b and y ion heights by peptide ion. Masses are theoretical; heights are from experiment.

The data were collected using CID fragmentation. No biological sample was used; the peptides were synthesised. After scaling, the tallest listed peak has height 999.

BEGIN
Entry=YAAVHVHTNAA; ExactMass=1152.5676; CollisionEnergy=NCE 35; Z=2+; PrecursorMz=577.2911
532.767 / 999 b10++
497.249 / 500 b9++
749.369 / 380 y7
460.241 / 300 y9++
542.272 / 220 b5
513.242 / 190 y5
306.145 / 180 b3
778.399 / 180 b7
612.310 / 160 y6
641.341 / 160 b6
919.474 / 160 y9
848.437 / 150 y8
235.108 / 120 b2
879.447 / 90 b8
405.213 / 60 b4
376.183 / 50 y4
424.722 / 50 y8++
389.703 / 40 b7++
440.227 / 40 b8++
275.135 / 30 y3
375.188 / 30 y7++
495.759 / 30 y10++
993.490 / 30 b9
END

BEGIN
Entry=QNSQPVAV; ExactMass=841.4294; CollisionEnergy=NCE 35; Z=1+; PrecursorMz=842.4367
725.358 / 999 b7
385.245 / 732 y4
458.199 / 662 b4
654.321 / 593 b6
600.335 / 139 y6
513.303 / 105 y5
330.141 / 46 b3
555.252 / 35 b5
243.109 / 12 b2
END

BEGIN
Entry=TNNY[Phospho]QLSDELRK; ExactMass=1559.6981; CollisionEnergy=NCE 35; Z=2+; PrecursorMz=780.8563
747.400 / 999 y6
545.341 / 769 y4
673.311 / 549 y10++
860.484 / 549 y7
988.542 / 440 y8
660.367 / 400 y5
1016.372 / 360 b8
730.332 / 330 y11++
573.170 / 300 b4
416.298 / 230 y3
701.229 / 180 b5
814.313 / 180 b6
1231.572 / 180 y9
707.804 / 160 b11++
1414.600 / 150 b11
303.214 / 90 y2
616.290 / 90 y9++
1345.615 / 80 y10
901.345 / 70 b7
330.141 / 60 b3
1145.415 / 50 b9
1258.499 / 30 b10
430.745 / 20 y7++
494.775 / 20 y8++
END

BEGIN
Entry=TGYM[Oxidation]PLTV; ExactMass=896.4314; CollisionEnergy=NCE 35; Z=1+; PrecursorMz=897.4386
429.271 / 999 y4
780.360 / 919 b7
469.175 / 899 b4
679.312 / 699 b6
576.306 / 190 y5
322.140 / 140 b3
739.370 / 60 y6
566.228 / 40 b5
332.218 / 20 y3
END

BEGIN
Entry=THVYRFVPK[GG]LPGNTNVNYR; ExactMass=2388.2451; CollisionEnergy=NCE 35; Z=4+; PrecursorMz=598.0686
452.225 / 999 y3
743.892 / 450 y12++
665.337 / 360 y5
717.720 / 340 y17+++
551.294 / 320 y4
678.383 / 210 b10++
575.646 / 200 b14+++
541.963 / 190 b13+++
903.484 / 180 b7
517.754 / 140 y9++
766.384 / 140 y6
239.114 / 110 b2
338.182 / 110 y2
646.683 / 110 b16+++
812.441 / 100 b13++
402.711 / 90 b6++
484.942 / 90 b11+++
613.660 / 90 b15+++
684.697 / 90 y16+++
755.420 / 90 b12++
804.415 / 90 b6
574.296 / 80 y10++
578.309 / 80 y14+++
503.949 / 70 b12+++
726.909 / 70 b11++
1034.501 / 70 y9
501.246 / 50 b4
621.841 / 50 b9++
880.427 / 40 y7
383.696 / 30 y6++
496.264 / 30 y12+++
862.965 / 30 b14++
919.987 / 30 b15++
937.449 / 30 y8
268.810 / 20 b6+++
276.150 / 20 y4++
414.896 / 20 b9+++
529.286 / 20 y13+++
630.343 / 20 y15+++
657.347 / 20 b5
739.052 / 20 b18+++
793.426 / 20 y13++
866.960 / 20 y14++
969.521 / 20 b16++
469.228 / 10 y8++
763.406 / 10 y18+++
END

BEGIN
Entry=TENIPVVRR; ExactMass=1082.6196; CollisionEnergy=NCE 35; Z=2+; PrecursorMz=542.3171
427.272 / 999 y7++
626.410 / 799 y5
345.140 / 490 b3
231.098 / 380 b2
313.708 / 380 y5++
430.288 / 270 y3
909.515 / 260 b8
175.119 / 210 y1
370.250 / 170 y6++
491.793 / 140 y8++
458.225 / 110 b4
529.357 / 80 y4
853.537 / 50 y7
331.220 / 30 y2
654.346 / 30 b6
739.494 / 30 y6
753.414 / 20 b7
555.277 / 10 b5
END

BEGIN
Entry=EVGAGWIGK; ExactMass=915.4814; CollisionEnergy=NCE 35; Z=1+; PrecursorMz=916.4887
688.378 / 999 y7
713.362 / 684 b7
600.278 / 493 b6
787.446 / 397 y8
560.319 / 329 y5
317.218 / 233 y3
631.356 / 205 y6
503.298 / 192 y4
770.383 / 192 b8
357.177 / 55 b4
414.198 / 55 b5
END